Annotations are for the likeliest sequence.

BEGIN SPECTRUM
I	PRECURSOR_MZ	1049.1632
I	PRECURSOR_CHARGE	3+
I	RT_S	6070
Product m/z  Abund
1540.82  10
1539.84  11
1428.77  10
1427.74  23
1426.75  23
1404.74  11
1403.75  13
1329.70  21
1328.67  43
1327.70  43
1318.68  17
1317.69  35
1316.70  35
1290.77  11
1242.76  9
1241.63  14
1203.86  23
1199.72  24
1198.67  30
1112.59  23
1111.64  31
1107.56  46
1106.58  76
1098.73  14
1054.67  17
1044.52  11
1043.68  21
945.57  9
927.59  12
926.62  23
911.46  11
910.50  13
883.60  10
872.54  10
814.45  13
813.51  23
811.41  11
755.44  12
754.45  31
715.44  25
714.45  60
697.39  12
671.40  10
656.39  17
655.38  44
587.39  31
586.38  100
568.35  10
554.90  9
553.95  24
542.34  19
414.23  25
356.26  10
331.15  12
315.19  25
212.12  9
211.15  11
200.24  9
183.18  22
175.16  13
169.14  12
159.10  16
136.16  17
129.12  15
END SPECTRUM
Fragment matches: 129.12 -> y1-18; 136.16 -> imm. Y; 159.10 -> imm. W; 315.19 -> b3; 414.23 -> b4; 553.95 -> y9^2; 568.35 -> y4; 697.39 -> y5; 811.41 -> y6; 910.50 -> y7; 945.57 -> b8; 1106.58 -> y9; 1107.56 -> y9+i; 1316.70 -> y11; 1317.69 -> y11+i; 1403.75 -> y12; 1404.74 -> y12+i
Suggested sequence: WAGVFRDIFEEDNYSPIPVVNEEEYK
Certainty: good, 90%
Modifications: none
Calculated mass: 3144.4716 Da
Precursor error: -1.2 ppm
Share of listed intensity explained: 29%
Bonds covered: 10 of 25
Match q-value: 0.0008
From protein: Exocyst complex component 6 (EXOC6, Q8TAG9)
Residues: 432-457
Neutral mass: 3144.468 Da
Stretches of unproven order: W1-G3, F5-I8, F9-Y14, P16-I17, P18-V19, E23-K26

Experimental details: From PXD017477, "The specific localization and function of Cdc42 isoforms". The biological material was derived from Homo sapiens. Proteolytic enzyme: trypsin. Which instrument and fragmentation? Orbitrap Fusion and HCD. The fragment scans are low resolution (about ±0.5 m/z).